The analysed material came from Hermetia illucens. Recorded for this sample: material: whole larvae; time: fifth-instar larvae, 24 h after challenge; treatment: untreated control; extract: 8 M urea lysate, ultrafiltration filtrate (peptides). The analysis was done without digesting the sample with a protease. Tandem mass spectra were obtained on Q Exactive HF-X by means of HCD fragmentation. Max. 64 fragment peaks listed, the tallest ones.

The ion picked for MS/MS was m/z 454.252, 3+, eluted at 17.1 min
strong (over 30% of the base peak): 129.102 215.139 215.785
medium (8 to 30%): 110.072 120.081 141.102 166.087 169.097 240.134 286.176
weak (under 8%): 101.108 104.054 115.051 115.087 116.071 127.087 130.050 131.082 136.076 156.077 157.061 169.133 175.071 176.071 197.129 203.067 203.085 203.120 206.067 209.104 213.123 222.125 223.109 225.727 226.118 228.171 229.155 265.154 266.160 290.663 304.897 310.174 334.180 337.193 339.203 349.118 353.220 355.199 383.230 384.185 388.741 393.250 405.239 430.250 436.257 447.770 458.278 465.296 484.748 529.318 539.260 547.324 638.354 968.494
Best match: SDKAHKAMVKVF
Posterior probability: 99%
PTMs: none
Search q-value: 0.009
Taxon: Hermetia illucens
Observed mass: 1359.734 Da
Residues whose order the peaks leave open: S1-D2, K3-H5, A7-V9
Peak identities: 101.108 [immonium K] | 104.054 [immonium M] | 110.072 [immonium H] | 120.081 [immonium F] | 166.087 [y1] | 175.071 [a2] | 197.129 [y3^2] | 203.067 [b2] | 265.154 [y2] | 334.180 [b6^2] | 384.185 [b4-H2O] | 393.250 [y3] | 484.748 [b9^2] | 539.260 [b5] | 968.494 [b9]